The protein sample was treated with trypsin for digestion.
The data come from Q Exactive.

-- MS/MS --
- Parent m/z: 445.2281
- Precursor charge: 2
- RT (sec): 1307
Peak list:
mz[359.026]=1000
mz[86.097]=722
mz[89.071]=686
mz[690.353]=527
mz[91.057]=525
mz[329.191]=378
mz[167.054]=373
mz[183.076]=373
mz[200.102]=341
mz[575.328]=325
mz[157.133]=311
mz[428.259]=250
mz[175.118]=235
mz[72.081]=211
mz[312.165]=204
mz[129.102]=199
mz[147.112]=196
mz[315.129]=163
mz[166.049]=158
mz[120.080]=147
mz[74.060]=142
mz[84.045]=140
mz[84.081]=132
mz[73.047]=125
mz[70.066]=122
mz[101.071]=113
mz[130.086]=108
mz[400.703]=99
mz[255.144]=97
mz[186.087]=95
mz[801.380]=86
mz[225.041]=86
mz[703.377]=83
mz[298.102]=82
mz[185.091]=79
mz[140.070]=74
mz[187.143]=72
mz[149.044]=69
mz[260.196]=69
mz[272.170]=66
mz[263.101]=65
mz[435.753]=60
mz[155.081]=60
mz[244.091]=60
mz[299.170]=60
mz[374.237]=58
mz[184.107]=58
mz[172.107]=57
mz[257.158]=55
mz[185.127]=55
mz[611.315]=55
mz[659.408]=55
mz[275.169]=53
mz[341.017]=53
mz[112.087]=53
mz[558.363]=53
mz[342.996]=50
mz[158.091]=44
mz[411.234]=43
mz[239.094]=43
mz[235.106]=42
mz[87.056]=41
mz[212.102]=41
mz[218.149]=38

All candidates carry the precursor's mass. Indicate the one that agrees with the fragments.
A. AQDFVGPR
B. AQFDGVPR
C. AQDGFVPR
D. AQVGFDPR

It's A: AQDFVGPR. b and y ions that find a matching peak: 8 for A, 5 for B, 6 for C and 5 for D.

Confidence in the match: 99%
Peak identities: 70.066: imm. P, 72.081: imm. V, 84.045: imm. Q-NH3, 101.071: imm. Q, 112.087: imm. R-NH3, 120.080: imm. F, 158.091: y1-NH3, 172.107: a2, 175.118: y1, 183.076: b2-NH3, 200.102: b2, 255.144: y2-NH3, 272.170: y2, 298.102: b3-NH3, 312.165: y3-NH3, 315.129: b3, 329.191: y3, 400.703: y7-H2O²⁺, 411.234: y4-NH3, 428.259: y4, 575.328: y5, 690.353: y6, 801.380: y7-NH3